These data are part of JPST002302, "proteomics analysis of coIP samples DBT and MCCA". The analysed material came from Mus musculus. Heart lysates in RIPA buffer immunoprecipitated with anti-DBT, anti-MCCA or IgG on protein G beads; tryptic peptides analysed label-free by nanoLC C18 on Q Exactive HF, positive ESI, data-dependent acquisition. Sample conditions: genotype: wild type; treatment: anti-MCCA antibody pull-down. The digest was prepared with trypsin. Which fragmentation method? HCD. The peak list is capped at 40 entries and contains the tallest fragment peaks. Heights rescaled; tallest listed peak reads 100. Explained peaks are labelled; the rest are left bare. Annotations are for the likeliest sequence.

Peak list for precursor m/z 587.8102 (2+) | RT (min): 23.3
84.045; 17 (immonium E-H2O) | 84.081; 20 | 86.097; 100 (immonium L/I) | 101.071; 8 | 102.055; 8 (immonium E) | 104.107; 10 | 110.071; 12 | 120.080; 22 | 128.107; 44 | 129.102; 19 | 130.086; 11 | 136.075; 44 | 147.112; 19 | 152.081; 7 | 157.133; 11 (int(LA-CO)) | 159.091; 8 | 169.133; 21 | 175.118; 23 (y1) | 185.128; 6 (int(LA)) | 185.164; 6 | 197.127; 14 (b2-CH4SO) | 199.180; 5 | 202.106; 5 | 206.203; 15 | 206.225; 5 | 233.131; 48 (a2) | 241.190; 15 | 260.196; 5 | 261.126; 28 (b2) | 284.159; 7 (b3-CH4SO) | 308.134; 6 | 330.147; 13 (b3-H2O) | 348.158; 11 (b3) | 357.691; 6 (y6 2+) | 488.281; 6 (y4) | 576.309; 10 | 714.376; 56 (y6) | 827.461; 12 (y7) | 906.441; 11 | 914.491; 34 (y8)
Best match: M(ox)LSLPEELAR, 0.99
PTMs: oxidation on M1; Formula: C50H87N13O17S; Monoisotopic mass: 1173.6064 Da; Intensity explained: 55%; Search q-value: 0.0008; From protein: [Pyruvate dehydrogenase [acetyl-transferring]]-phosphatase 1, mitochondrial (Pdp1, Q3UV70); Protein positions: 503-512; Protein's organism: Mus musculus; Observed mass: 1173.606 Da